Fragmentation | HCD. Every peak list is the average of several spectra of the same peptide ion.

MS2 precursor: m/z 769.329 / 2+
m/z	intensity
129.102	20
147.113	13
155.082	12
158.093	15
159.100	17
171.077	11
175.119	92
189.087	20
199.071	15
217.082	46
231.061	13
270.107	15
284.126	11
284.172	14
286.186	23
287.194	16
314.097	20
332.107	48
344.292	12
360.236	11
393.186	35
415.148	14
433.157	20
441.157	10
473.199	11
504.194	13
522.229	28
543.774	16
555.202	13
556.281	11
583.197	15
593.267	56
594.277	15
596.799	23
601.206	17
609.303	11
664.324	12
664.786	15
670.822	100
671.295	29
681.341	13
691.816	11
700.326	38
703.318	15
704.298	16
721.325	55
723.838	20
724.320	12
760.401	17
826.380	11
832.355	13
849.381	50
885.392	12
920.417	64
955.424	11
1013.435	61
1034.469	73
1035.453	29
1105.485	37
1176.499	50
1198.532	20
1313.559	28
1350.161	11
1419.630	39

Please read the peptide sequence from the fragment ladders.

Precursor (2+) at m/z 769.329: neutral mass 1536.643 Da.

y ions read from the C-terminal end; the starting point is water plus a proton (19.018):
y1 175.119: +156.101 = R
y? 393.186: +218.067 = a mass that would fit A + M(+15.99), or M + S
y? 522.229: +129.043 = E
y? 593.267: +71.038 = A
y? 721.325: +128.058 = Q
y? 849.381: +128.056 = Q
y? 920.417: +71.036 = A
y? 1034.469: +114.052 = N
The gap from the last y ion to the whole peptide (MH+) is 503.18, which corresponds to an unassigned stretch

b ladder as read from the N-terminus, with a proton (1.007) as the base:
b2 217.082: +216.075 = a mass that would fit C + L/I, or D + T, or E + S
b3 332.107: +115.025 = D
b4 433.157: +101.050 = T
b5 504.194: +71.037 = A

That gives [gap 216.075]DTANAQQAE[gap 218.067]R; these steps do not settle the rest.

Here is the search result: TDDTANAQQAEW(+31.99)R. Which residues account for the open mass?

- TD: calculated 216.075, observed 216.075
- W(+31.99): calculated 218.069, observed 218.067
Calculated mass 1536.644 Da; observed 1536.643 Da.

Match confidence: 0.99
Assigned peaks: 158.093 (y1-NH3); 175.119 (y1); 189.087 (a2); 199.071 (b2-H2O); 217.082 (b2); 231.061 (internal-DD); 314.097 (b3-H2O); 332.107 (b3); 393.186 (y2); 415.148 (b4-H2O); 433.157 (b4); 504.194 (b5); 522.229 (y3); 593.267 (y4); 594.277 (y4 M+1); 601.206 (b6-NH3); 703.318 (y5-H2O); 704.298 (y5-NH3); 721.325 (y5); 832.355 (y6-NH3); 849.381 (y6); 920.417 (y7); 1034.469 (y8); 1105.485 (y9)